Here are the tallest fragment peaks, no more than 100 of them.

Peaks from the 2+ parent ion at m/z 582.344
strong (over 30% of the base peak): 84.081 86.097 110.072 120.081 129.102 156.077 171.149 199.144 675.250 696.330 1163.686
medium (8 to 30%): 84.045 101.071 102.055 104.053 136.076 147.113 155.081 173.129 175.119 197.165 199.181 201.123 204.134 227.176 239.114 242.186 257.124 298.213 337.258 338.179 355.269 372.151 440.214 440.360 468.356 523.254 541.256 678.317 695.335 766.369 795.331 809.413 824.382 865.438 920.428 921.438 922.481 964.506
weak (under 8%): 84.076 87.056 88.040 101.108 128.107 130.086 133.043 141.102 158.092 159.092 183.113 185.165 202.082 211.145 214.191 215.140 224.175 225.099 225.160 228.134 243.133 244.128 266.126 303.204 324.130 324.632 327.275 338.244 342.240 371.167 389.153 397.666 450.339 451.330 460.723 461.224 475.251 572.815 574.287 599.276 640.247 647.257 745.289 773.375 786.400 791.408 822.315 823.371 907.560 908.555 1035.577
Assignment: KLILPGGIDTH, 99%
Modified residues: none; Molecular formula: C53H90N14O15; Intensity explained: 42%; Protein match: dihydropyrimidinase (NEMVEDRAFT_v1g161336, A7RPQ7); Position in protein: 57-67; Neutral mass: 1162.673 Da; Specificity: one end was not made by the enzyme
Peak annotations: y1 = 156.077, y2 = 257.124, y3 = 372.151, y6 = 599.276, y7 = 696.330, y8 = 809.413, y10 = 1035.577, b2 = 242.186, b3 = 355.269, b4 = 468.356, b9 = 907.560, y2-H2O = 239.114, y7-H2O = 678.317, y8-H2O = 791.408, b2-H2O = 224.175, b2-NH3 = 225.160, b3-H2O = 337.258, b3-NH3 = 338.244, b4-H2O = 450.339, b4-NH3 = 451.330, b6-NH3++ = 303.204, a1 = 101.108, a2 = 214.191, a3 = 327.275, a4 = 440.360, int GGI = 228.134, int PGGID = 440.214, imm. K-NH3 = 84.081, imm. L/I = 86.097, imm. D = 88.040, imm. H = 110.072, b9 M+1 = 908.555

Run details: The sample was prepared from Nematostella vectensis. Enzyme used for proteolysis: trypsin. Tandem mass spectra were obtained on Q Exactive. Fragment m/z values are singly charged equivalents where a charge could be assigned, and as recorded otherwise.